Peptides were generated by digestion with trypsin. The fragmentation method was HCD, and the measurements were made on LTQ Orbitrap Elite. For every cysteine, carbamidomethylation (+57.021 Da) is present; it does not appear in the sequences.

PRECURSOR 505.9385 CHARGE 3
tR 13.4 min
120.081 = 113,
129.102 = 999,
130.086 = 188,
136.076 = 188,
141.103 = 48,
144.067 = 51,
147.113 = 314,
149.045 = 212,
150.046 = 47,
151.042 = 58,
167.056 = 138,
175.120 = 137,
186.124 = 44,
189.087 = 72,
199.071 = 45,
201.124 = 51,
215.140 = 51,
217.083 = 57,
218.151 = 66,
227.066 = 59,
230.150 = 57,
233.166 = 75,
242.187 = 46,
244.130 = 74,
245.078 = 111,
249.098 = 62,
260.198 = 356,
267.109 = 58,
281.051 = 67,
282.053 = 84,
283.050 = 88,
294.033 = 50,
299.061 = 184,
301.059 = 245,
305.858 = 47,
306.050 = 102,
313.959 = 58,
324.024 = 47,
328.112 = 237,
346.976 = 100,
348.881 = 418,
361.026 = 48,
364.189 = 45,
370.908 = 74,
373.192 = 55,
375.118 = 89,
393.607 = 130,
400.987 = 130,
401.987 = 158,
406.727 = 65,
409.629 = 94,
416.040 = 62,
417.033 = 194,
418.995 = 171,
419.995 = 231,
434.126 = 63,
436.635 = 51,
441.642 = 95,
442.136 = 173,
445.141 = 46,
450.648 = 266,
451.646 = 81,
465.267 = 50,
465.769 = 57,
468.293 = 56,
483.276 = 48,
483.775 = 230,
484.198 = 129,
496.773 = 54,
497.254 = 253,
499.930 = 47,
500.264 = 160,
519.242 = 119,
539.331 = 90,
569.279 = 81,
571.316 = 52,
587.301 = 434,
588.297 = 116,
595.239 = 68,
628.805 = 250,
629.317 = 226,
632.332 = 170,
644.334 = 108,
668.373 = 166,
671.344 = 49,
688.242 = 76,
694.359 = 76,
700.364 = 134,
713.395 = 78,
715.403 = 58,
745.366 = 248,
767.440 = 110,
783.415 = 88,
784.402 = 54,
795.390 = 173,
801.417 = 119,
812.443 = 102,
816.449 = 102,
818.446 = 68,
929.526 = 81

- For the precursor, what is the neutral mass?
  First m/z − 1.00728, then × 3: 1514.794 Da.

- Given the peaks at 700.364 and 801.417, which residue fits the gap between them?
  The spacing comes out at 101.053. That corresponds to threonine (T), residue mass 101.048.

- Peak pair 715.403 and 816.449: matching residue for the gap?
  A gap of 101.046 fits threonine (T), residue mass 101.048.

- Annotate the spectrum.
  129.102 = y1-H2O | 130.086 = y1-NH3 | 147.113 = y1 | 186.124 = b2 | 242.187 = y2-H2O | 260.198 = y2 | 328.112 = internal-PDD | 465.267 = y8²⁺ | 465.769 = y8²⁺ 13C | 499.930 = prec-H2O³⁺ | 500.264 = prec-NH3³⁺ | 569.279 = b6-H2O | 587.301 = y5 | 628.805 = b12²⁺ | 694.359 = y13²⁺ | 700.364 = b7 | 715.403 = y6 | 783.415 = b8-H2O | 801.417 = b8 | 816.449 = y7 | 929.526 = y8

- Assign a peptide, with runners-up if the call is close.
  {"KGNEGTITKPDDLK": "high, 99%"}